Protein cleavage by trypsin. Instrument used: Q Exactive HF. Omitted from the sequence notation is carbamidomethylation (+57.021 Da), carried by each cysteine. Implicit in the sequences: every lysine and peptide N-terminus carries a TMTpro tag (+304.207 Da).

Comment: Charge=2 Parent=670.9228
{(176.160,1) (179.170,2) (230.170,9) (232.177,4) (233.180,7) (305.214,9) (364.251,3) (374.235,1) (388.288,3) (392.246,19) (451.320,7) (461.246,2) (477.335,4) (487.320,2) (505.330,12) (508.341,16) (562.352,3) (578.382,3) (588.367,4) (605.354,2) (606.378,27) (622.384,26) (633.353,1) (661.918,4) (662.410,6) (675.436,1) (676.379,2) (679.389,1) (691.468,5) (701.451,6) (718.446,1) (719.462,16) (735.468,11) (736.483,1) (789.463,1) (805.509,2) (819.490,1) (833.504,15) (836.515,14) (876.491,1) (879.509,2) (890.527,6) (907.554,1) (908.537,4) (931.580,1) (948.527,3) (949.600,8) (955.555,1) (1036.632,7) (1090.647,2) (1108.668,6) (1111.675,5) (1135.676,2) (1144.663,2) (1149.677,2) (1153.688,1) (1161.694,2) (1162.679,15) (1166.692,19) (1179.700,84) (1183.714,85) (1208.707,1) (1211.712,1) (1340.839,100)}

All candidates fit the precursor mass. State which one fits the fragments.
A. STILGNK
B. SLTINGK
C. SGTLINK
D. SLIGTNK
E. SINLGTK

The answer is B, SLTINGK. Match counts for b and y ions: 8 for A, 12 for B, 4 for C, 7 for D and 7 for E.

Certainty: 99%
Annotation: 451.320 is y1 | 508.341 is y2 | 622.384 is y3 | 735.468 is y4 | 836.515 is y5 | 949.600 is y6 | 392.246 is b1 | 505.330 is b2 | 606.378 is b3 | 719.462 is b4 | 833.504 is b5 | 890.527 is b6 | 605.354 is y3-NH3 | 718.446 is y4-NH3 | 819.490 is y5-NH3 | 487.320 is b2-H2O | 588.367 is b3-H2O | 701.451 is b4-H2O | 364.251 is a1 | 477.335 is a2 | 578.382 is a3 | 691.468 is a4 | 805.509 is a5 | 661.918 is p-H2O^2 | 662.410 is p-NH3^2 | 1340.839 is p | 305.214 is tag ion